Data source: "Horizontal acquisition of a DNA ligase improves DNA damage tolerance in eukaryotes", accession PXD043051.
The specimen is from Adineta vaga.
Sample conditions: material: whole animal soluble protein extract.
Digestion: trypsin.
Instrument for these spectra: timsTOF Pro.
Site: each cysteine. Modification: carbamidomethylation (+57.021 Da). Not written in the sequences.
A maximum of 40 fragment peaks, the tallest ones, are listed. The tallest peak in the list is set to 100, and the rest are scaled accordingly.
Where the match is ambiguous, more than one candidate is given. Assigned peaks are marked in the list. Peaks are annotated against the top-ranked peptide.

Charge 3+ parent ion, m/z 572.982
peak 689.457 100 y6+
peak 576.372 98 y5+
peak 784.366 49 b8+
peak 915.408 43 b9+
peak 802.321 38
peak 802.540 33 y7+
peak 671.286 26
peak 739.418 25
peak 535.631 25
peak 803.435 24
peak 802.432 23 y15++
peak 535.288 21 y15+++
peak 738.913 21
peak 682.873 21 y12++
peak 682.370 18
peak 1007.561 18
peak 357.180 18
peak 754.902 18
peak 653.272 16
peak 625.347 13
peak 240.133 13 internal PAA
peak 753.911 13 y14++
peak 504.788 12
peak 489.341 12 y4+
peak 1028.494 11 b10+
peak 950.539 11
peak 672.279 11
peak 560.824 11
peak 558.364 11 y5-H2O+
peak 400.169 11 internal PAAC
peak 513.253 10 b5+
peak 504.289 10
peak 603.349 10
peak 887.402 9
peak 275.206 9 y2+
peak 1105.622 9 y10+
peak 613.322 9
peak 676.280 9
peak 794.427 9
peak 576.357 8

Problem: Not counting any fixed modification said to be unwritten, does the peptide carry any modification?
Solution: Nope.

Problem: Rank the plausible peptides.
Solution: LPAACVGDMIISTIKK [confident]